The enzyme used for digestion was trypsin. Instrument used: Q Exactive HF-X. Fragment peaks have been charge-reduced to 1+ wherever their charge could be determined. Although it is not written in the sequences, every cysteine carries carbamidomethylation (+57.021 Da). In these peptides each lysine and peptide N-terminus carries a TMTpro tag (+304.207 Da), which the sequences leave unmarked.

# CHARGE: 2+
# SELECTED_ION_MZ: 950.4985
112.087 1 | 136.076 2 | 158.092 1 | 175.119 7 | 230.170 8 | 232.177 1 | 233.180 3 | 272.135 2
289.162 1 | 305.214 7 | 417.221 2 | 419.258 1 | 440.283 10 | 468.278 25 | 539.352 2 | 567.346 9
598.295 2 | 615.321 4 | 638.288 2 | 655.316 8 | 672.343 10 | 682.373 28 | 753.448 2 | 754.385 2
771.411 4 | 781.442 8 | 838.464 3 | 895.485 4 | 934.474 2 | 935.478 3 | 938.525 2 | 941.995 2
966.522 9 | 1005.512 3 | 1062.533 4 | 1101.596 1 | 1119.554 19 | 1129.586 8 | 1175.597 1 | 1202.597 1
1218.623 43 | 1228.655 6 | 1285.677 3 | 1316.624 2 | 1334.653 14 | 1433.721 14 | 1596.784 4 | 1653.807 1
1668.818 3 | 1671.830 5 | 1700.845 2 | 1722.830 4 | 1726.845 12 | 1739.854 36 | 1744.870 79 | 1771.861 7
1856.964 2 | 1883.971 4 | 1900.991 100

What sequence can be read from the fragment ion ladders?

The precursor appears at m/z 950.4985 with charge 2+; its neutral mass is 1898.982 Da.

y series, read from the C-terminus, beginning at water plus a proton (19.018):
y1 175.119: +156.101 = R
y2 289.162: +114.043 = N
y3 417.221: +128.059 = Q
y5 615.321: +198.100 = a gap (could be P + T, in either order)
y6 672.343: +57.022 = G
y7 771.411: +99.068 = V
y8 934.474: +163.063 = Y
y9 1005.512: +71.038 = A
y10 1062.533: +57.021 = G
y11 1119.554: +57.021 = G
y12 1218.623: +99.069 = V
From: last y ion; to: whole peptide (MH+); difference: 681.37 = residues not identified by this step

We read the b series from the N-terminus, starting from a proton (1.007):
b1 468.278: +467.271 = Y with the terminal +304.21
b2 567.346: +99.068 = V
b3 682.373: +115.027 = D
b4 781.442: +99.069 = V
b5 838.464: +57.022 = G
b6 895.485: +57.021 = G
b7 966.522: +71.037 = A
b8 1129.586: +163.064 = Y
b9 1228.655: +99.069 = V
b10 1285.677: +57.022 = G

What the steps support is YVDVGGAYVG<198.100>QNR; they leave the rest open.

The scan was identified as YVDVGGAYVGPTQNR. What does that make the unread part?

- PT: calculated 198.100, observed 198.100
Whole peptide: calculated 1898.981 Da, measured 1898.982.

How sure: secure, 99%
Interpreted peaks: 112.087 is imm(R-NH3) | 136.076 is imm(Y) | 158.092 is y1-NH3 | 175.119 is y1 | 272.135 is y2-NH3 | 289.162 is y2 | 305.214 is cleaved tag | 417.221 is y3 | 440.283 is a1 | 468.278 is b1 | 539.352 is a2 | 567.346 is b2 | 598.295 is y5-NH3 | 615.321 is y5 | 655.316 is y6-NH3 | 672.343 is y6 | 682.373 is b3 | 753.448 is a4 | 754.385 is y7-NH3 | 771.411 is y7 | 781.442 is b4 | 838.464 is b5 | 895.485 is b6 | 934.474 is y8 | 935.478 is y8 13C | 938.525 is a7 | 966.522 is b7 | 1005.512 is y9 | 1062.533 is y10 | 1101.596 is a8 | 1119.554 is y11 | 1129.586 is b8 | 1218.623 is y12 | 1228.655 is b9 | 1285.677 is b10 | 1316.624 is y13-NH3